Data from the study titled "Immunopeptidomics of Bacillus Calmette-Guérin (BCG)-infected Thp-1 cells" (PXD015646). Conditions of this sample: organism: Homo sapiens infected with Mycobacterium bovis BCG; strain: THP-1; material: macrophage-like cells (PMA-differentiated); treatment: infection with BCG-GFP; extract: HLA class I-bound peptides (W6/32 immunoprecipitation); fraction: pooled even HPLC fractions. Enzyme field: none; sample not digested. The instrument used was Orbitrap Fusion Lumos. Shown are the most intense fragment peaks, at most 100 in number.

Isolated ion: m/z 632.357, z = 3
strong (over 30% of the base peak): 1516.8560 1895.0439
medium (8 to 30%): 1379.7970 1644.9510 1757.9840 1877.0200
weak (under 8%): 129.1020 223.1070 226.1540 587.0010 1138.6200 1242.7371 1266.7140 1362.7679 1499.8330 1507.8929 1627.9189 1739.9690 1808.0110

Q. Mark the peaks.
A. 1138.6200 is y8, 1266.7140 is y9, 1379.7970 is y10, 1516.8560 is y11, 1644.9510 is y12, 1808.0110 is y13, 1739.9690 is b13, 1362.7679 is y10-NH3, 1499.8330 is y11-NH3, 1627.9189 is y12-NH3, 223.1070 is a2, 1895.0439 is precursor

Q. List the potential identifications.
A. {"SYKHLKHERLRKYH": "very high"}

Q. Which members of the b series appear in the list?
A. b13.